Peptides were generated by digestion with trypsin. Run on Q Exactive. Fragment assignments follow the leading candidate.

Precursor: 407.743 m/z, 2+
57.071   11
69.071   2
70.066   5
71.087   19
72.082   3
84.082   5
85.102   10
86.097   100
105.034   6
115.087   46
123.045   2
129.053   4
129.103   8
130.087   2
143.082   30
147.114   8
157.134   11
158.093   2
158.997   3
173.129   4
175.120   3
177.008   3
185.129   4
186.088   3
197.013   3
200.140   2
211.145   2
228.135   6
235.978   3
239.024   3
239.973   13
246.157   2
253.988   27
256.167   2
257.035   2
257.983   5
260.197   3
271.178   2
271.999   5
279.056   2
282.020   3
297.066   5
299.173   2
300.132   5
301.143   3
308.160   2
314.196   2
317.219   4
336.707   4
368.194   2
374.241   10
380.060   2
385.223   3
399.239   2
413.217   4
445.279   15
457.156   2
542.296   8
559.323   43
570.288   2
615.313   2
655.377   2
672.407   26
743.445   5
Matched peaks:
m/z 147.114: y1
m/z 260.197: y2
m/z 317.219: y3
m/z 374.241: y4
m/z 445.279: y5
m/z 559.323: y6
m/z 672.407: y7
m/z 336.707: y7++
m/z 743.445: y8
m/z 143.082: b2
m/z 256.167: b3
m/z 129.103: y1-H2O
m/z 130.087: y1-NH3
m/z 542.296: y6-NH3
m/z 655.377: y7-NH3
m/z 115.087: a2
m/z 157.134: int AI-CO
m/z 158.093: int NA-CO
m/z 185.129: int AI
m/z 186.088: int NA
m/z 200.140: int IN-CO
m/z 228.135: int IN
m/z 299.173: int AIN
m/z 300.132: int NAGG
m/z 84.082: imm. K-NH3
m/z 86.097: imm. L/I
Leading candidate: AAINAGGLK
Conf.: 0.99
Modified residues: none; Chemical formula: C35H63N11O11; Theoretical neutral mass: 813.4709 Da; Matched intensity: 67%; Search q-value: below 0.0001; Order not fixed by the main ion series: none